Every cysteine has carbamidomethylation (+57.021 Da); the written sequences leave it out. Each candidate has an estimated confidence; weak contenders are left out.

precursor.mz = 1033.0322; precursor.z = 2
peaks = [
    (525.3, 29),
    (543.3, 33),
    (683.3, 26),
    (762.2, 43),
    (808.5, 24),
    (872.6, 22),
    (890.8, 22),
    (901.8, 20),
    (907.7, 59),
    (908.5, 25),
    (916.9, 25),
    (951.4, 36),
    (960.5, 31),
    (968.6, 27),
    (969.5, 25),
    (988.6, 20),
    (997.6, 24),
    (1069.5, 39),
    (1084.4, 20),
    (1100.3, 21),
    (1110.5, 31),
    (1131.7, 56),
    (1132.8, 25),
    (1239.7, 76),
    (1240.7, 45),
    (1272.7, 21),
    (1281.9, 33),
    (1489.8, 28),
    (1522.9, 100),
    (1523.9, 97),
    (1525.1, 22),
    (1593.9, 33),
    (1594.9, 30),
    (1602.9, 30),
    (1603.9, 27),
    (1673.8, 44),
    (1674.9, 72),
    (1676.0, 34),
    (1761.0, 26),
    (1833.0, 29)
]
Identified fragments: 1522.9 (y15), 1523.9 (y15 M+1), 1239.7 (y12), 1240.7 (y12 M+1), 1673.8 (b16), 762.2 (y15 2+), 1069.5 (y10), 543.3 (b5), 1593.9 (y16), 1602.9 (b15), 1594.9 (y16 M+1), 525.3 (b5-H2O), 1833.0 (y18-H2O), 1489.8 (b14), 968.6 (y9), 1603.9 (b15 M+1), 1761.0 (b17), 808.5 (b8-H2O), 890.8 (y17 2+)
Best candidate: DVAWAPSVGLTKTYLASASQ
Confidence: 99%
Modifications: none
Molecular formula: C93H145N23O30
Explained intensity: 55%
Bond coverage: 10 of 19
Neutral mass: 2064.050 Da
Order not shown by the fragments: D1-A3, P6-V8, G9-L10, K12-Y14, A18-Q20

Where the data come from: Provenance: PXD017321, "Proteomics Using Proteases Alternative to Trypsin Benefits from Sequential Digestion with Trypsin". Sample origin: Schizosaccharomyces pombe OY26. Recorded for this sample: strain: oy26; material: whole cell lysate; extract: in-gel digest with AspN. The sample was digested using Asp-N. Precursors were fragmented using CID; instrument: LTQ Orbitrap Elite. Low-resolution MS/MS; allow 0.5 m/z on fragment masses.